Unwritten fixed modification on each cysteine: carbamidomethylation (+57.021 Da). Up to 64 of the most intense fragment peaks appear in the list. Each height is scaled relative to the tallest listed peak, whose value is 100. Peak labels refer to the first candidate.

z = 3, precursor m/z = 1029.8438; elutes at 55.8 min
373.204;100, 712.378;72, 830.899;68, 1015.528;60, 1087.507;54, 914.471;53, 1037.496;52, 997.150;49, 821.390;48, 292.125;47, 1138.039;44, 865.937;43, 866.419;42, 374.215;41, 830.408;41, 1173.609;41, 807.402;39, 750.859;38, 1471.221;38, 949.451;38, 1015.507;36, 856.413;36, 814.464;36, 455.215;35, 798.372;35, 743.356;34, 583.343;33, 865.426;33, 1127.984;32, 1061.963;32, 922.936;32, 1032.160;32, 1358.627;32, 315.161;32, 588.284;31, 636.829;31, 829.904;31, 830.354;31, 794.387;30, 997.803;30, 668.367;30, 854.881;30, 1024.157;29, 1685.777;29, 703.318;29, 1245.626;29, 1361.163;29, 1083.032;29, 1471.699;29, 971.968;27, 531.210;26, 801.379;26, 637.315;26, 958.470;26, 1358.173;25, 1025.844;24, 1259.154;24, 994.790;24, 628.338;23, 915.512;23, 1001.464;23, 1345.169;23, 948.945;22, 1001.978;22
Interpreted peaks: 373.20 = y3, 583.34 = y5, 712.38 = y6, 914.47 = y8, 1015.53 = y9, 1173.61 = y11, 315.16 = b4, 668.37 = b8, 750.86 = b16(2+), 794.39 = b17(2+), 829.90 = b18(2+), 865.43 = b19(2+), 1001.46 = b22(2+), 1087.51 = b24(2+), 1138.04 = b25(2+), 1358.17 = b29(2+), 1471.22 = b31(2+), 1685.78 = y17-NH3, 821.39 = b18-NH3(2+), 856.41 = b19-H2O(2+), 948.95 = b21-H2O(2+), 949.45 = b21-NH3(2+), 1024.16 = precursor-NH3(3+), 830.41 = b18(2+) iso1
Putative peptide: VGGTKPAGGDFGEVLN[+0.9840]SAANASATTTEPLPEK (0.80)
Measured neutral mass: 3086.510 Da

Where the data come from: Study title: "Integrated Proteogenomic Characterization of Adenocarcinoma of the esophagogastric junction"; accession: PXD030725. The sample is from Homo sapiens. Conditions of this sample: material: esophagogastric junction tissue. The protein sample was treated with trypsin for digestion. Mass spectrometer used: autoflex.